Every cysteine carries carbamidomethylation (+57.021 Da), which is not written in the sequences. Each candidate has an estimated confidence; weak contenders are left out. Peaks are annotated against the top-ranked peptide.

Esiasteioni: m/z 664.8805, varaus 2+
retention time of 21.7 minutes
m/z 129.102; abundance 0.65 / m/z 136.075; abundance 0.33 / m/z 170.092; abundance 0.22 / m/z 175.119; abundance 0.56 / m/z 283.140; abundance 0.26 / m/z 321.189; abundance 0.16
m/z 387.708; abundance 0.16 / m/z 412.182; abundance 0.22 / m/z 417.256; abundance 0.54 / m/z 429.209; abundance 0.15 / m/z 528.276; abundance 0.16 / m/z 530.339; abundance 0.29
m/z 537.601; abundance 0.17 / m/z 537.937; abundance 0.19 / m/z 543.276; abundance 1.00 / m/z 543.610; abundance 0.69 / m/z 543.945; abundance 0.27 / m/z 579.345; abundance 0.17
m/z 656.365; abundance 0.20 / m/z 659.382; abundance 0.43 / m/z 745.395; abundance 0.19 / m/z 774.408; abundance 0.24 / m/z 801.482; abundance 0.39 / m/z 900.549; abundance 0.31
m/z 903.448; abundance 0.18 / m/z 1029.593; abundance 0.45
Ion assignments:
y1 175.119
y7 801.482
y8 900.549
y9 1029.593
y10++ 579.345
b4 429.209
b5 528.276
b3-NH3 283.140
b4-NH3 412.182
precursor-NH3++ 656.365
Best hit: NGKEVTAVIELR
Match confidence: 99%
Modified residues: none; Precursor mass error: +0.4 ppm; Intensity explained: 33%; Cleavages seen: 5 of 11; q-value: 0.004; Precursor neutral mass: 1327.746 Da; Residues the ladder does not order: N1-G2, T6-L11

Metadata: Recorded for this sample: material: biological traces on historical clothing; extract: SDS-PAGE single band, trypsin digest. The proteins underwent trypsin digestion. Acquired on Orbitrap Astral.